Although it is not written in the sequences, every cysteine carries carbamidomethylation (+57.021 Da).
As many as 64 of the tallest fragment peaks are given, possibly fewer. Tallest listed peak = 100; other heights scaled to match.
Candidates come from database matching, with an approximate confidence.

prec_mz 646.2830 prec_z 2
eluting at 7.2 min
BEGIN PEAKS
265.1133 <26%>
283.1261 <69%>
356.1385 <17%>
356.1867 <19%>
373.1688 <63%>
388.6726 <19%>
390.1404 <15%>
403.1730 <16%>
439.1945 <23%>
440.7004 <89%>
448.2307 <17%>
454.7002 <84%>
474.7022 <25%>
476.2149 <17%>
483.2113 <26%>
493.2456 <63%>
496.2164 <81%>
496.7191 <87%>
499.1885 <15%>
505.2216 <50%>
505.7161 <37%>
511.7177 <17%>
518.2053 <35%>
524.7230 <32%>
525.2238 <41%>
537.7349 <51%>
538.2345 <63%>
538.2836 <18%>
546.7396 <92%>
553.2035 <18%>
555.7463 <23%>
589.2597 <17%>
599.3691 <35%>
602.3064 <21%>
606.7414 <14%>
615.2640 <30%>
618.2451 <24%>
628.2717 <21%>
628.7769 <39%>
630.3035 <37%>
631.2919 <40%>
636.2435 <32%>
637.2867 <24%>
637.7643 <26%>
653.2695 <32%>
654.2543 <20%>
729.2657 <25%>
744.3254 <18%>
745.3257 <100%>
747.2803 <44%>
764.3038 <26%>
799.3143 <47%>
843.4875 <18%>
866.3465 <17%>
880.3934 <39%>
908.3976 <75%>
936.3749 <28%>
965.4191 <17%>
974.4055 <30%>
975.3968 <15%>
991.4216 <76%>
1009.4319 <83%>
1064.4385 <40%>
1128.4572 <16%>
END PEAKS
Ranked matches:
1. NLQHHDYTTY | 99%
Modifications: none | Molecular formula: C57H78N16O19 | Share of listed intensity explained: 55% | Bond coverage: 9 of 9 | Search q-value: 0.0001 | Measured neutral mass: 1290.551 Da | Cleavage: one end was not made by the enzyme
Annotated peaks:
- 283.1261: y2
- 799.3143: y6
- 936.3749: y7
- 1064.4385: y8
- 589.2597: y9(2+)
- 356.1867: b3
- 493.2456: b4
- 630.3035: b5
- 745.3257: b6
- 373.1688: b6(2+)
- 908.3976: b7
- 454.7002: b7(2+)
- 1009.4319: b8
- 505.2216: b8(2+)
- 555.7463: b9(2+)
- 265.1133: y2-18
- 476.2149: b4-17
- 991.4216: b8-18
- 496.2164: b8-18(2+)
- 546.7396: b9-18(2+)
- 602.3064: a5
- 880.3934: a7
- 637.7643: precursor-17(2+)
- 518.2053: internal QHHD
- 496.7191: b8-18(2+) isotope

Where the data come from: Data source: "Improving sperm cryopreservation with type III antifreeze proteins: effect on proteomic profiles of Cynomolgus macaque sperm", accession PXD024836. The sample: organism: Macaca fascicularis; material: sperm. Digestion: trypsin. The measurements were made on timsTOF Pro.